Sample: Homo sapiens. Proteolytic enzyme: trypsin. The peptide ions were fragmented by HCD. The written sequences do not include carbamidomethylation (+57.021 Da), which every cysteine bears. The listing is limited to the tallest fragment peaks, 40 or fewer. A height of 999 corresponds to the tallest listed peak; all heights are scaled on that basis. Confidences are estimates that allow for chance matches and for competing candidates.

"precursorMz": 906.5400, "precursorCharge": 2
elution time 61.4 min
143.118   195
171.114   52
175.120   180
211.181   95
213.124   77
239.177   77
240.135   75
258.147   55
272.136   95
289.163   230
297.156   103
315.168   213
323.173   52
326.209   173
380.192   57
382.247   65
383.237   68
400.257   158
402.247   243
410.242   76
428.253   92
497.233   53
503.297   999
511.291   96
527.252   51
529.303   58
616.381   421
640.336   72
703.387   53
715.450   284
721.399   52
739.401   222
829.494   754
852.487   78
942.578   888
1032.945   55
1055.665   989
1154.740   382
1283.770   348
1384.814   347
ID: GLSGLTQ[Deamidated]VLLNVLTLNR
Confidence in the match: secure
PTMs: deamidation on Q7
Theoretical neutral mass: 1811.0516 Da
Explained intensity: 89%
Protein: Glutathione hydrolase 7 (GGT7, Q9UJ14)
Stretches of unproven order: G1-L2
Peak annotations:
503.297	y4
1055.665	y9
942.578	y8
829.494	y7
616.381	y5
1154.740	y10
1283.770	y11
1384.814	y12
715.450	y6
402.247	y3
289.163	y2
739.401	b8-18
315.168	b4
143.118	a2
175.120	y1
400.257	a5
297.156	b4-18
511.291	b6-18
272.136	y2-17
428.253	b5
852.487	b9-18
410.242	b5-18
240.135	b3-18
640.336	b7-18
529.303	b6
258.147	b3
171.114	b2